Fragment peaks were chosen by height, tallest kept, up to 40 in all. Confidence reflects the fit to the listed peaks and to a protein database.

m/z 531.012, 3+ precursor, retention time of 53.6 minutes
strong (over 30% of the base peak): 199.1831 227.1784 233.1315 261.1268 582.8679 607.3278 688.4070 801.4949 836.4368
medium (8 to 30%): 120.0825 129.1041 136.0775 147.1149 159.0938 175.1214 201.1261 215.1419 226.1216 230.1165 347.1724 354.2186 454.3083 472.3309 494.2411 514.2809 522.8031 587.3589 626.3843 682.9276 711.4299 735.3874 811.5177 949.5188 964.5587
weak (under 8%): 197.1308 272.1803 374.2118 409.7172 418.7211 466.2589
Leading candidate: LILSPGAKPFIPPIK
Confidence in the match: 0.90
Molecular formula: C79H131N17O17; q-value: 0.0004
Marked peaks:
147.1149: y1
454.3083: y4
811.5177: y7
582.8679: y11²⁺
626.3843: y12²⁺
682.9276: y13²⁺
227.1784: b2
129.1041: y1-H2O
199.1831: a2
226.1216: int PGA
354.2186: int PGAK
120.0825: imm F
Probably mixed in: LLTQLFGDR, 2+, precursor 531.81. Ions: y1 175.1214, y3 347.1724, y4 494.2411, y5 607.3278, y6 735.3874, y7 836.4368, y8 949.5188

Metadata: The sample: material: bacterial cells; medium: meat simulation medium; time: exponential growth phase. Digestion of the proteins employed trypsin. The instrument was Q Exactive HF-X, and the fragmentation method was HCD.